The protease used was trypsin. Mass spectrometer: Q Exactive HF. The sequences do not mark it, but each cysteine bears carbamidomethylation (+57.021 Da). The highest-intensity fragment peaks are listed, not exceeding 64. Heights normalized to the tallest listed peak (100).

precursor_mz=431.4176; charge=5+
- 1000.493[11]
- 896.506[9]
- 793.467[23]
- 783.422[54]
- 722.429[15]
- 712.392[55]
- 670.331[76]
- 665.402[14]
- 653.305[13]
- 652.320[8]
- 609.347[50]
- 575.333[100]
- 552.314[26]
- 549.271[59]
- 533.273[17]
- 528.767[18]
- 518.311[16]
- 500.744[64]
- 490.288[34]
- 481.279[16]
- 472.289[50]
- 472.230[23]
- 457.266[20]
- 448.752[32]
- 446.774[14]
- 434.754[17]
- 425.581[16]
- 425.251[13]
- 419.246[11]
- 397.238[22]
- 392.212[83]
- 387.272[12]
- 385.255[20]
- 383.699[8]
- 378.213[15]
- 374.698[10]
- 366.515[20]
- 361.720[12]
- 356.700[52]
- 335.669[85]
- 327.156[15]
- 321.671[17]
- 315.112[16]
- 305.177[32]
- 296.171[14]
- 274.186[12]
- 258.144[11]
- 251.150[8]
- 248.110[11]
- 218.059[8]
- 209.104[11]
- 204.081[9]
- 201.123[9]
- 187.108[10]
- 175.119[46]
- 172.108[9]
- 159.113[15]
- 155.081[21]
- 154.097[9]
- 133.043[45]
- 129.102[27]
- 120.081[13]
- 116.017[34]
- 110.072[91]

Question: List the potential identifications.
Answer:
1. KFEGAHLLCPGCAHGMIVR, 0.99

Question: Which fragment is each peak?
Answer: 175.119 y1 | 274.186 y2 | 387.272 y3 | 518.311 y4 | 575.333 y5 | 712.392 y6 | 356.700 y6^2 | 472.230 y8^2 | 500.744 y9^2 | 549.271 y10^2 | 366.515 y10^3 | 533.273 b5 | 670.331 b6 | 335.669 b6^2 | 783.422 b7 | 392.212 b7^2 | 896.506 b8 | 448.752 b8^2 | 528.767 b9^2 | 251.150 y4-NH3^2 | 652.320 b6-H2O | 653.305 b6-NH3 | 327.156 b6-NH3^2 | 383.699 b7-NH3^2 | 155.081 internal PG | 209.104 internal AH | 218.059 internal GC | 315.112 internal CPG | 110.072 immonium H | 120.081 immonium F | 133.043 immonium C(cam)

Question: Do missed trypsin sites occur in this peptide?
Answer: Cleavage was missed after K1, for a total of 1.

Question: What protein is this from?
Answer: Pyruvate flavodoxin oxidoreductase subunit beta (porB, A0AAI8ML96), residues 17 to 35.

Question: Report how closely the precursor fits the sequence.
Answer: Error in ppm: +1.1 (calculated m/z 431.4171).

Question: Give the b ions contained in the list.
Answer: b5, b6, b7, b8 and b9.